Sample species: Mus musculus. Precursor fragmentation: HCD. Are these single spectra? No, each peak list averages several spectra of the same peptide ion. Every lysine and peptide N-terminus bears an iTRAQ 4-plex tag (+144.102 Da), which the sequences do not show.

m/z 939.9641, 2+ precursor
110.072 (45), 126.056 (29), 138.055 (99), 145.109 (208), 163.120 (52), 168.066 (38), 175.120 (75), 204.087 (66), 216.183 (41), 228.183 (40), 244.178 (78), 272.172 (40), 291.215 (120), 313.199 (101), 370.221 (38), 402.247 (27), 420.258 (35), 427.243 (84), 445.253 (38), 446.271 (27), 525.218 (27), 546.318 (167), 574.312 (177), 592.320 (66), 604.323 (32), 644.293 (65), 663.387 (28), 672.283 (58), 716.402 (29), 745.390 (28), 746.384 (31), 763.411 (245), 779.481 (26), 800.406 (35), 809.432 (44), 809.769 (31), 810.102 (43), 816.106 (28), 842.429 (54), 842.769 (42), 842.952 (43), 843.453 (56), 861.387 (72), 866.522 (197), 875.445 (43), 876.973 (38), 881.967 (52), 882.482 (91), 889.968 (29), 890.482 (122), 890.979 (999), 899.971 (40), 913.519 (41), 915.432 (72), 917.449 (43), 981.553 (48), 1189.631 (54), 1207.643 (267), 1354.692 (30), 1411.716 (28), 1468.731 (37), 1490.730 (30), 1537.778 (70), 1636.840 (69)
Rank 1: VS[Phospho]GGFPEDSSKEK (prob. 0.99)
PTMs: phosphorylation on S2 | Monoisotopic mass: 1877.9137 Da | Explained intensity: 58% | Protein: Syntaxin-7 (Stx7, O70439) | Protein positions: 128-140 | Organism: Mus musculus | Order not shown by the fragments: P6-E7, S10-K11
Peak labels: 145.11 = whole tag | 216.18 = a(1) | 244.18 = b(1) | 291.22 = y(1) | 313.20 = b(2)-H3PO4 | 370.22 = b(3)-H3PO4 | 402.25 = y(2)-H2O | 420.26 = y(2) | 427.24 = b(4)-H3PO4 | 525.22 = b(4) | 574.31 = b(5)-H3PO4 | 604.32 = y(8)²⁺ | 644.29 = a(5) | 672.28 = b(5) | 779.48 = y(4) | 800.41 = b(7)-H3PO4 | 866.52 = y(5) | 890.98 = precursor-H3PO4²⁺ | 915.43 = b(8)-H3PO4 | 981.55 = y(6) | 1189.63 = y(8)-H2O | 1207.64 = y(8) | 1354.69 = y(9) | 1411.72 = y(10) | 1468.73 = y(11) | 1490.73 = b(12)-H3PO4 | 1537.78 = y(12)-H3PO4